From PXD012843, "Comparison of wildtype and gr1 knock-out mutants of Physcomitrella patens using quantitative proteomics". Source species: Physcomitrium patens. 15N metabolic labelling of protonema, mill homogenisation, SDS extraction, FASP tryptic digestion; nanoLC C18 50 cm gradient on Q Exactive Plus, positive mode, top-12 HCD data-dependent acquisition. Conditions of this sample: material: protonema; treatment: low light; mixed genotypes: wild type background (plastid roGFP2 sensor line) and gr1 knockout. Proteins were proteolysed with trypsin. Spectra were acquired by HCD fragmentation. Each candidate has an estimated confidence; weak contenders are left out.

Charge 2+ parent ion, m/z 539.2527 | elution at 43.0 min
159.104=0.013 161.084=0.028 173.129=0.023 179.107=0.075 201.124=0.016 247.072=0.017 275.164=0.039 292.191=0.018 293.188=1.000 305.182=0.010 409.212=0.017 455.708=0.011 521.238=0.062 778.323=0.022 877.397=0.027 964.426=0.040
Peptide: ISVDNEDGTK
Match probability: 0.90
Other possibilities: none found
Chemical formula: C43H72N12O20; Calculated monoisotopic mass: 1076.4986 Da; Mass error: -7.2 ppm; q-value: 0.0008; Order not shown by the fragments: D4-D7, G8-K10
Fragment annotation: 173.129 = a2; 201.124 = b2; 305.182 = y3; 778.323 = y7; 877.397 = y8; 964.426 = y9